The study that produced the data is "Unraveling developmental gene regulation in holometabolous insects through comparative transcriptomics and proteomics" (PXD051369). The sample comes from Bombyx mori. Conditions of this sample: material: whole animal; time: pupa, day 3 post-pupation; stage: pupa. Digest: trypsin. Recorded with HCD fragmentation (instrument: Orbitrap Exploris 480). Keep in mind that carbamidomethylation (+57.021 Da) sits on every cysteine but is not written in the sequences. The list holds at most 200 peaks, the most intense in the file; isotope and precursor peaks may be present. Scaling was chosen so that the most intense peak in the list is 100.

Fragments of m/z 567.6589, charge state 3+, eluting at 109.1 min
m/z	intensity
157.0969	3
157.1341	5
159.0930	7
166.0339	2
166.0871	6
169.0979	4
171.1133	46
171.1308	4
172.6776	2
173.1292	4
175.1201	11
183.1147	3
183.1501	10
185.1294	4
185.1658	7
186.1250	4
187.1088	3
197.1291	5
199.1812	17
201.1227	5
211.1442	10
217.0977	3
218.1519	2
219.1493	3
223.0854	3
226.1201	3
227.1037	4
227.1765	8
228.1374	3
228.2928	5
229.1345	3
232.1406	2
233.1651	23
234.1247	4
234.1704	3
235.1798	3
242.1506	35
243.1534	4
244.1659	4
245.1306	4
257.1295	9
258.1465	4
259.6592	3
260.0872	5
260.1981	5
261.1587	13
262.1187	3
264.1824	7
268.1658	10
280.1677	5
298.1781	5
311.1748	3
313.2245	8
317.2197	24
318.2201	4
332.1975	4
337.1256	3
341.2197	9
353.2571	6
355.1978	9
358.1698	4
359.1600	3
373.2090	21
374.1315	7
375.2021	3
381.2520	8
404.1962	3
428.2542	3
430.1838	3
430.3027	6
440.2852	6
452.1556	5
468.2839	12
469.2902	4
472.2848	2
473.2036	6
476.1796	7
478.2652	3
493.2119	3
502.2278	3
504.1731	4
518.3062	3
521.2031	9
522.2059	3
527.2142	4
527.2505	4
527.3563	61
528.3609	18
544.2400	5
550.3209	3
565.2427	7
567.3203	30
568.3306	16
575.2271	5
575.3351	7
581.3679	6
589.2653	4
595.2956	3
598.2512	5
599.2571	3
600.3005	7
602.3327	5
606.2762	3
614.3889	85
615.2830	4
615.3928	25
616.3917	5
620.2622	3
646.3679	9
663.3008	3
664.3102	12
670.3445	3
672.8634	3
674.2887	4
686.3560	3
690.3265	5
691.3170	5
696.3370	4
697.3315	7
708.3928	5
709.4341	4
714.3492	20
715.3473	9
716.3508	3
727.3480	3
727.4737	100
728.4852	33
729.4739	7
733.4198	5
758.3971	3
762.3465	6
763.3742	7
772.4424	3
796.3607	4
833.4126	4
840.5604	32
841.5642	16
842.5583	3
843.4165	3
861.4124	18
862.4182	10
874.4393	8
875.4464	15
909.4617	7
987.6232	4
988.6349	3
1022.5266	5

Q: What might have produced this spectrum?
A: VAAVSGDNFLISPLGLK 0.99

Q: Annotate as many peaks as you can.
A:
169.0979,VS-18 internal
171.1133,b2
173.1292,IS-28 internal
183.1147,IS-18 internal
183.1501,PL-28 internal
187.1088,VS internal
199.1812,LI-28 internal
201.1227,IS internal
211.1442,PL internal
227.1765,LI internal
233.1651,FL-28 internal
234.1247,NF-28 internal
234.1704,FL-28 internal iso1
242.1506,b3
243.1534,b3 iso1
258.1465,AVS internal
260.0872,SGD internal
260.1981,y2
261.1587,FL internal
262.1187,NF internal
264.1824,y5^2+
268.1658,PLG internal
280.1677,ISP-18 internal
298.1781,ISP internal
313.2245,a4
317.2197,y3
318.2201,y3 iso1
341.2197,b4
355.1978,SPLG internal
359.1600,VSGD internal
374.1315,SGDN internal
375.2021,NFL internal
381.2520,PLGL internal
428.2542,b5
430.3027,y4
527.3563,y5
528.3609,y5 iso1
600.3005,b7
614.3889,y6
615.3928,y6 iso1
616.3917,y6 iso2
696.3370,b8-18
714.3492,b8
715.3473,b8 iso1
716.3508,b8 iso2
727.4737,y7
833.4126,a9
840.5604,y8
841.5642,y8 iso1
861.4124,b9
862.4182,b9 iso1
987.6232,y9
988.6349,y9 iso1

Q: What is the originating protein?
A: Serpin domain-containing protein (693100, A0A8R2QXL9), residues 92 to 108.

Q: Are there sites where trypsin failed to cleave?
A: The peptide contains none.

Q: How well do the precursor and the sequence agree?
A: Calc. m/z 567.6576, error +2.3 ppm.

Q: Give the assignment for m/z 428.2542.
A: You are looking at b5 at m/z 428.2542, which corresponds to the first 5 residues (VAAVS), charge 1+.